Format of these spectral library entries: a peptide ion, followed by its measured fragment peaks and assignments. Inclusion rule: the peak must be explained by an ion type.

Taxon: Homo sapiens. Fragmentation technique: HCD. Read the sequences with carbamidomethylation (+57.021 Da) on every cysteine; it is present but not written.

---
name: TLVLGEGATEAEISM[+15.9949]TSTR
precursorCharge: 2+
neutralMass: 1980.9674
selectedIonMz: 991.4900
ms2:
- {mz: 215.139, intensity: 1000, annotation: "b2"}
- {mz: 314.207, intensity: 739, annotation: "b3"}
- {mz: 922.426, intensity: 456, annotation: "y8-H2O"}
- {mz: 187.144, intensity: 382, annotation: "a2"}
- {mz: 1369.625, intensity: 354, annotation: "y13"}
- {mz: 1555.692, intensity: 347, annotation: "y15"}
- {mz: 698.312, intensity: 326, annotation: "y6"}
- {mz: 1241.568, intensity: 307, annotation: "y11"}
- {mz: 1011.477, intensity: 296, annotation: "y9"}
- {mz: 1491.694, intensity: 254, annotation: "y15-CH4SO"}
- {mz: 1140.524, intensity: 215, annotation: "y10"}
- {mz: 1177.569, intensity: 189, annotation: "y11-CH4SO"}
- {mz: 1305.629, intensity: 187, annotation: "y13-CH4SO"}
- {mz: 940.440, intensity: 184, annotation: "y8"}
- {mz: 811.397, intensity: 178, annotation: "y7"}
- {mz: 947.481, intensity: 153, annotation: "y9-CH4SO"}
- {mz: 175.119, intensity: 139, annotation: "y1"}
- {mz: 1312.600, intensity: 126, annotation: "y12"}
- {mz: 1668.781, intensity: 117, annotation: "y16"}
- {mz: 464.247, intensity: 116, annotation: "y4"}
- {mz: 1498.667, intensity: 115, annotation: "y14"}
- {mz: 634.312, intensity: 111, annotation: "y6-CH4SO"}
- {mz: 1076.522, intensity: 106, annotation: "y10-CH4SO"}
- {mz: 213.160, intensity: 102, annotation: "int(LV)"}
- {mz: 1248.609, intensity: 101, annotation: "y12-CH4SO"}
- {mz: 1223.550, intensity: 84, annotation: "y11-H2O"}
- {mz: 185.165, intensity: 81, annotation: "int(LV-CO)"}
- {mz: 611.281, intensity: 76, annotation: "y5"}
- {mz: 363.199, intensity: 75, annotation: "y3"}
- {mz: 747.399, intensity: 75, annotation: "y7-CH4SO"}
- {mz: 1604.772, intensity: 75, annotation: "y16-CH4SO"}
P(correct): 0.99